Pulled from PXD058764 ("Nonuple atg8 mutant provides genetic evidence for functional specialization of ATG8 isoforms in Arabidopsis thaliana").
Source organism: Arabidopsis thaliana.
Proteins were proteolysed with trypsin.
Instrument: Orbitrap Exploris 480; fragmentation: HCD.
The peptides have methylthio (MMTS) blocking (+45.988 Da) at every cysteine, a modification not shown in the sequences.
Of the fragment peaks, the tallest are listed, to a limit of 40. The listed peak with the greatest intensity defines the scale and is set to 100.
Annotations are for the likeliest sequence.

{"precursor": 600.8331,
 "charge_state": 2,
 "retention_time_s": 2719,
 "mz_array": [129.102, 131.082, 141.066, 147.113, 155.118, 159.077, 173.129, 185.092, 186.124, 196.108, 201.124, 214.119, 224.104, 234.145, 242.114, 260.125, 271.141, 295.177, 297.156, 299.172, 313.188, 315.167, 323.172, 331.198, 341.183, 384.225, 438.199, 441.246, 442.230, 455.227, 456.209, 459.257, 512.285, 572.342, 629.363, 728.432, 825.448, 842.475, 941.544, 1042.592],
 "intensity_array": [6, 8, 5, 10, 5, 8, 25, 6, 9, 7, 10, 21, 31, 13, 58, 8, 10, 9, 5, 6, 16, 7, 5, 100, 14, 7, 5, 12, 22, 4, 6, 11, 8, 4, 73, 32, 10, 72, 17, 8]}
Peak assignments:
* 331.198 = y3
* 629.363 = y6
* 842.475 = y8
* 242.114 = b3-H2O
* 728.432 = y7
* 173.129 = internal TV-CO
* 442.230 = y4-NH3
* 214.119 = internal VN
* 941.544 = y9
* 313.188 = y3-H2O
* 341.183 = b4-H2O
* 234.145 = y2
* 441.246 = y4-H2O
* 459.257 = y4
* 147.113 = y1
* 201.124 = internal TV
* 825.448 = y8-NH3
* 271.141 = internal NVG
* 186.124 = internal VN-CO
* 131.082 = a2
* 260.125 = b3
* 159.077 = b2
* 1042.592 = y10
* 384.225 = internal NVGI
* 315.167 = internal TVN
* 129.102 = y1-H2O
* 299.172 = internal GIQ
* 456.209 = b5-NH3
* 185.092 = internal PS
* 141.066 = b2-H2O
* 297.156 = internal TVN-H2O
* 455.227 = b5-H2O
* 572.342 = y5
Match: GTTVNVGIQPSK [high]
Mods: none
Monoisotopic mass: 1199.6510 Da
Bond coverage: 10 of 11
Source protein: Large ribosomal subunit protein uL24z (RPL26A, P51414)
Species: Arabidopsis thaliana
Order taken from the database: G1-T2